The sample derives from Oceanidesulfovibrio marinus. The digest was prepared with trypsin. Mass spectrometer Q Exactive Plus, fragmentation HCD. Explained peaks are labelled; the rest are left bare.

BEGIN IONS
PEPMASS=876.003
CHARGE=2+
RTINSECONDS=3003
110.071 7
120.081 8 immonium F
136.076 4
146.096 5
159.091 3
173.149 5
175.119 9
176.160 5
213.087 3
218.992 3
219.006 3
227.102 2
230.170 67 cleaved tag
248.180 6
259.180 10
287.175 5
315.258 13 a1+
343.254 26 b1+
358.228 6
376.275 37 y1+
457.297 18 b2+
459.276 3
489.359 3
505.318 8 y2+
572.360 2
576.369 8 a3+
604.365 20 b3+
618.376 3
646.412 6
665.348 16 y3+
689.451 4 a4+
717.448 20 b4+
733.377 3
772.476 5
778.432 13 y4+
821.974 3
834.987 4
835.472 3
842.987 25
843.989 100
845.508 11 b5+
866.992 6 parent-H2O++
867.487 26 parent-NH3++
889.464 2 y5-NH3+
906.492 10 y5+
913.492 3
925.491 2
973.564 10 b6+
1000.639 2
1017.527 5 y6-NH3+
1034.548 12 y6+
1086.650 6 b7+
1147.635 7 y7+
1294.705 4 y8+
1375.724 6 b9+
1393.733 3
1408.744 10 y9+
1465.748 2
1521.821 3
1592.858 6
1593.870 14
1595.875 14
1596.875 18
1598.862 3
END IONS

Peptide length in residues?
10 residues in total.

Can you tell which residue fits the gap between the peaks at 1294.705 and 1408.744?
Observed difference: 114.039. Matching residue: asparagine (N). Residue mass: 114.043.

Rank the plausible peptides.
* [TMT6plex]-LNFIQQLC[Carbamidomethyl]EK[TMT6plex] 0.99

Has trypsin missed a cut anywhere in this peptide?
Missed sites: 0.

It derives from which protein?
HAMP domain-containing protein (E8L03_17095, A0ABX6NIQ4), residues 236 to 245.

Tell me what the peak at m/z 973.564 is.
m/z 973.564 = b6+; the first 6 residues (LNFIQQ), charge 1+.

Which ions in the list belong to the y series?
y1, y2, y3, y4, y5, y6, y7, y8 and y9.